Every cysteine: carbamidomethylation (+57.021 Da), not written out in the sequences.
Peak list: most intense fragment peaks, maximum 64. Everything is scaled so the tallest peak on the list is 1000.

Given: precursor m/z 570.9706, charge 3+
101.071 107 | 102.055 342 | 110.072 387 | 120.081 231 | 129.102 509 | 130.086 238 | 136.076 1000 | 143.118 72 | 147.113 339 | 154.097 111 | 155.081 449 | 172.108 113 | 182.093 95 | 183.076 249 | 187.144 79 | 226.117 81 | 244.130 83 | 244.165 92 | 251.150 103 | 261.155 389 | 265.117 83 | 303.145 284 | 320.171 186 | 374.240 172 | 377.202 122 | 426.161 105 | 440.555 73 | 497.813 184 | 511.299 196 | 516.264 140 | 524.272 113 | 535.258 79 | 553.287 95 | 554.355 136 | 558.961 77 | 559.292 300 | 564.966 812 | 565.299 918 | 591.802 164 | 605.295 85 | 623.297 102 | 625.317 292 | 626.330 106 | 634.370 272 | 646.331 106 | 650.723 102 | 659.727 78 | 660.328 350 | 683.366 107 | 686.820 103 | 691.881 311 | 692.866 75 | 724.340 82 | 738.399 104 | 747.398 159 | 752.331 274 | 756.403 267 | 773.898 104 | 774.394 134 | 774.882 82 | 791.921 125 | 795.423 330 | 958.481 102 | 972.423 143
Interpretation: QAEDCITRLIHLNK (confidence 0.99)
Mods: only the fixed ones | Calculated monoisotopic mass: 1709.8883 Da | Mass error: +1.0 ppm | Protein: Glutathione S-transferase LANCL1 (LANCL1, O43813)
Peak assignments: 101.071 a1; 102.055 immonium E; 110.072 immonium H; 129.102 y1-H2O; 130.086 y1-NH3; 147.113 y1; 172.108 a2; 182.093 b2-H2O; 183.076 b2-NH3; 244.130 y2-NH3; 251.150 IH internal; 261.155 y2; 374.240 y3; 426.161 b4-H2O; 497.813 y8 2+; 511.299 y4; 535.258 b9-H2O 2+; 554.355 y9 2+; 564.966 parent-H2O 3+; 565.299 parent-NH3 3+; 591.802 b10-H2O 2+; 634.370 y10 2+; 660.328 b11-H2O 2+; 683.366 y11-NH3 2+; 691.881 y11 2+; 747.398 y12-H2O 2+; 756.403 y12 2+; 773.898 b13-H2O 2+; 774.394 b13-H2O 2+ iso1; 791.921 y13 2+

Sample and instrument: Species of origin: Homo sapiens. The sample: material: brain; extract: sarkosyl-insoluble fraction; clinical group: Parkinson's disease; method: label-free LC-MS/MS, Q Exactive Plus. Digested with trypsin. Fragmentation technique: HCD.